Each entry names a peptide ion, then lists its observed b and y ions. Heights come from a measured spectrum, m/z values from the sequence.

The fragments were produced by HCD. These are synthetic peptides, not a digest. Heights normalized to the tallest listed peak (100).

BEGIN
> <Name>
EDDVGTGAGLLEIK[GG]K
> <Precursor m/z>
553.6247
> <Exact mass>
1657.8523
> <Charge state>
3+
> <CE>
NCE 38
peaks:
147.11(12%) <y1>
245.08(7%) <b2>
360.10(19%) <b3>
372.73(3%) <y5++>
389.25(100%) <y2>
459.17(3%) <b4>
502.33(70%) <y3>
516.19(4%) <b5>
617.24(2%) <b6>
631.38(82%) <y4>
674.26(9%) <b7>
744.46(82%) <y5>
745.30(3%) <b8>
802.32(9%) <b9>
857.55(13%) <y6>
914.57(30%) <y7>
915.41(2%) <b10>
985.60(6%) <y8>
1042.63(11%) <y9>
1143.67(1%) <y10>
1200.69(3%) <y11>
END

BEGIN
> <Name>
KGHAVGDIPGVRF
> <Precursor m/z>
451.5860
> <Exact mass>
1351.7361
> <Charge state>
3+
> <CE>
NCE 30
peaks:
166.09(9%) <y1>
186.12(1%) <b2>
247.15(1%) <b5++>
275.66(2%) <b6++>
288.17(63%) <y5++>
323.18(4%) <b3>
333.17(34%) <b7++>
389.71(5%) <b8++>
394.22(6%) <b4>
421.26(3%) <y3>
478.28(35%) <y4>
493.29(5%) <b5>
550.31(3%) <b6>
575.33(100%) <y5>
665.34(53%) <b7>
688.41(2%) <y6>
778.42(14%) <b8>
860.46(3%) <y8>
END

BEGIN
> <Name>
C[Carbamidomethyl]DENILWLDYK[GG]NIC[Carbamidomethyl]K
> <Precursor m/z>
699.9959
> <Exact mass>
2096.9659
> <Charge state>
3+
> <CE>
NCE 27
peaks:
147.11(21%) <y1>
276.06(26%) <b2>
307.14(36%) <y2>
388.71(5%) <y5++>
405.11(16%) <b3>
420.23(8%) <y3>
470.24(25%) <y6++>
519.15(30%) <b4>
527.75(27%) <y7++>
534.27(38%) <y4>
584.29(31%) <y8++>
632.23(69%) <b5>
677.33(41%) <y9++>
733.88(21%) <y10++>
745.32(66%) <b6>
776.41(32%) <y5>
790.42(9%) <y11++>
847.44(8%) <y12++>
911.96(14%) <y13++>
931.40(30%) <b7>
939.47(38%) <y6>
969.47(6%) <y14++>
1044.48(5%) <b8>
1054.50(100%) <y7>
1167.58(63%) <y8>
1353.66(33%) <y9>
END

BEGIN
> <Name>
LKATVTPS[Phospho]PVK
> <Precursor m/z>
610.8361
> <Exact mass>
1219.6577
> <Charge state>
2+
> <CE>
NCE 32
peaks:
147.11(25%) <y1>
242.19(49%) <b2>
313.22(17%) <b3>
343.23(25%) <y3>
414.27(5%) <b4>
510.23(6%) <y4>
513.34(5%) <b5>
554.29(19%) <y10++>
607.29(38%) <y5>
614.39(7%) <b6>
708.33(26%) <y6>
807.40(16%) <y7>
908.45(37%) <y8>
979.49(100%) <y9>
END

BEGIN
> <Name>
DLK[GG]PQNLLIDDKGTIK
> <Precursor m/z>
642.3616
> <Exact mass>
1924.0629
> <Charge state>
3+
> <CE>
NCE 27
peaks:
147.11(2%) <y1>
229.12(3%) <b2>
260.20(2%) <y2>
418.27(1%) <y4>
445.25(3%) <y8++>
462.25(2%) <b7++>
471.26(35%) <b3>
501.80(2%) <y9++>
518.79(1%) <b8++>
546.36(3%) <y5>
615.36(2%) <y11++>
661.39(3%) <y6>
679.39(3%) <y12++>
696.37(1%) <b5>
727.91(100%) <y13++>
776.41(8%) <y7>
810.41(4%) <b6>
848.98(19%) <y14++>
889.50(15%) <y8>
923.49(4%) <b7>
1002.58(8%) <y9>
1036.58(2%) <b8>
1115.67(2%) <y10>
1229.71(3%) <y11>
END

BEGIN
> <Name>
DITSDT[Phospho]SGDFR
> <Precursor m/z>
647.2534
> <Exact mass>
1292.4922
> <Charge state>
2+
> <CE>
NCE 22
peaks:
175.12(3%) <y1>
229.12(31%) <b2>
322.19(14%) <y2>
330.17(18%) <b3>
482.67(4%) <y8++>
494.24(12%) <y4>
532.22(3%) <b5>
533.20(100%) <y9++>
581.27(7%) <y5>
589.74(5%) <y10++>
762.28(7%) <y6>
877.31(16%) <y7>
964.34(40%) <y8>
972.32(3%) <b9>
1065.39(58%) <y9>
END

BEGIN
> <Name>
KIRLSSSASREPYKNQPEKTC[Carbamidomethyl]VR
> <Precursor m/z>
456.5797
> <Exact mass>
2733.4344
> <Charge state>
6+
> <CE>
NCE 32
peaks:
175.12(21%) <y1>
217.61(2%) <y3++>
242.19(2%) <b2>
268.14(8%) <y4++>
274.19(13%) <y2>
297.16(12%) <y7+++>
332.18(10%) <y5++>
396.71(6%) <y6++>
405.90(7%) <b11+++>
434.22(31%) <y3>
438.25(9%) <b12+++>
445.23(100%) <y7++>
492.60(7%) <b13+++>
507.26(10%) <y12+++>
509.26(5%) <y8++>
535.27(39%) <y4>
550.28(1%) <y13+++>
566.28(7%) <y9++>
573.32(5%) <b15+++>
608.34(8%) <b11++>
630.33(3%) <y10++>
631.32(4%) <y15+++>
648.35(10%) <b17+++>
655.00(3%) <y16+++>
656.87(4%) <b12++>
663.36(20%) <y5>
684.01(2%) <y17+++>
691.37(3%) <b18+++>
711.86(2%) <y11++>
738.40(16%) <b13++>
792.40(11%) <y6>
802.45(2%) <b14++>
889.46(7%) <y7>
END

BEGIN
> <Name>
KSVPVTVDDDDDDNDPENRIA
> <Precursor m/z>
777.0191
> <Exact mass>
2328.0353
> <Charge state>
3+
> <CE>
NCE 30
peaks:
203.14(4%) <y2>
216.13(3%) <b2>
315.20(27%) <b3>
350.19(47%) <y6++>
359.24(7%) <y3>
407.71(2%) <y7++>
412.26(3%) <b4>
473.28(21%) <y4>
511.32(24%) <b5>
602.33(14%) <y5>
612.37(12%) <b6>
699.38(100%) <y6>
711.44(16%) <b7>
814.41(12%) <y7>
815.84(2%) <b15++>
826.47(6%) <b8>
928.45(6%) <y8>
941.49(4%) <b9>
1043.48(3%) <y9>
1056.52(4%) <b10>
1063.96(7%) <b19++>
1158.50(2%) <y10>
1171.55(4%) <b11>
1273.53(2%) <y11>
1286.57(2%) <b12>
1401.60(1%) <b13>
END

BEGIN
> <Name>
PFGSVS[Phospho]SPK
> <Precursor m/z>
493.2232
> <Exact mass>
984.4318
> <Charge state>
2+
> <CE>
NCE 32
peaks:
147.11(31%) <y1>
244.17(67%) <y2>
245.13(41%) <b2>
302.15(16%) <b3>
389.18(11%) <b4>
488.25(4%) <b5>
498.20(8%) <y4>
597.26(8%) <y5>
684.30(15%) <y6>
741.32(100%) <y7>
888.39(75%) <y8>
END